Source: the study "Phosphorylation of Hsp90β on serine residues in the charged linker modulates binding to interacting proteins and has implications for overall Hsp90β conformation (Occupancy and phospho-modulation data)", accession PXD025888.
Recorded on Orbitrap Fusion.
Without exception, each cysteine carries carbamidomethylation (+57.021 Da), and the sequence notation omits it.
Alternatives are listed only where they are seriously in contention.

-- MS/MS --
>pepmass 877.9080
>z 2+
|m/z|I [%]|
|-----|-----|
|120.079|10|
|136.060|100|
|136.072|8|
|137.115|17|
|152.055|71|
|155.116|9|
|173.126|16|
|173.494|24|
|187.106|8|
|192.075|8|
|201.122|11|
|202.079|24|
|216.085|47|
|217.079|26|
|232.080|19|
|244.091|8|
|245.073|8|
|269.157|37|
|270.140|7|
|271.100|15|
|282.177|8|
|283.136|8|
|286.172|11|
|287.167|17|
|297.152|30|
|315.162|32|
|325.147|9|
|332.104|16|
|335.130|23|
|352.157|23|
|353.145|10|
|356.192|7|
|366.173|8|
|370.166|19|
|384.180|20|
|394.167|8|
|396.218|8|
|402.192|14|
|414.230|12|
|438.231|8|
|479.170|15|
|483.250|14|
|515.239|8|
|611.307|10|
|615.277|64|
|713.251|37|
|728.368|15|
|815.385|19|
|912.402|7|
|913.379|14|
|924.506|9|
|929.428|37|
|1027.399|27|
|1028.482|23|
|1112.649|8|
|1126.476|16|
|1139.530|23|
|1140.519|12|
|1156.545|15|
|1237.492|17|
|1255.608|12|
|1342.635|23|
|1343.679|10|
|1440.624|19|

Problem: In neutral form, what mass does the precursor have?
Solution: Computed: 1753.801 Da. Method: (m/z − 1.00728) × 2.

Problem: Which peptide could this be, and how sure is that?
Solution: GGSISVQVNSIK[Label:13C(6)15N(2)]FDS[Phospho]E
How sure: 95%
Next best: n/a

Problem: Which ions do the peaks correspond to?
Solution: 713.251 = y5 | 913.379 = y7 +SI | 1027.399 = y8 +N | 1126.476 = y9 +V | 1440.624 = y12 +SVQ | 202.079 = b3 +GGS | 315.162 = b4 +I | 402.192 = b5 +S | 728.368 = b8 +VQV | 217.079 = y2-H3PO4 | 332.104 = y3-H3PO4 | 479.170 = y4-H3PO4 | 615.277 = y5-H3PO4 | 815.385 = y7-H3PO4 | 929.428 = y8-H3PO4 | 1028.482 = y9-H3PO4 | 1156.545 = y10-H3PO4 | 1237.492 = y10-NH3 | 1255.608 = y11-H3PO4 | 1342.635 = y12-H3PO4 | 297.152 = b4-H2O | 384.180 = b5-H2O | 483.250 = b6-H2O | 611.307 = b7-H2O | 287.167 = a4 | 173.126 = internal-SI-CO | 187.106 = internal-SV | 201.122 = internal-SI | 414.230 = internal-SVQV | 120.079 = immonium F

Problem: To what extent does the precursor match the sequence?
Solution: 0.0 ppm, based on a calculated m/z of 877.9080.

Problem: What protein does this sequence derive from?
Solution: Nucleolar and coiled-body phosphoprotein 1 (NOLC1, Q14978), residues 684 to 699.

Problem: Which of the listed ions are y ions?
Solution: y5, y7, y8, y9 and y12.